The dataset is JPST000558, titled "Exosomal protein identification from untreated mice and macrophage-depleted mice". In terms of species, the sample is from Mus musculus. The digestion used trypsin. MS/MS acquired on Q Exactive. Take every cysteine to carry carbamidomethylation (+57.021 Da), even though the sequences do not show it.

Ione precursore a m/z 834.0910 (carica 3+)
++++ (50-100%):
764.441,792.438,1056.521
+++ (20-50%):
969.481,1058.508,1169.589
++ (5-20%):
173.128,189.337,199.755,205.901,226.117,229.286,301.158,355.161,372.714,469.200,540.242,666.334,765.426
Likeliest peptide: SGRPSPPIPQENAISGYSLLTCR
Estimated confidence: weak
Runners-up: none close
Marked peaks: b8 at 792.438 | y9 at 1056.521 | a8 at 764.441 | y8 at 969.481 | y10 at 1169.589 | b13 2+ at 666.334 | internal PQENA at 540.242 | internal PQ at 226.117 | internal PQE at 355.161 | internal PQEN at 469.200 | b3 at 301.158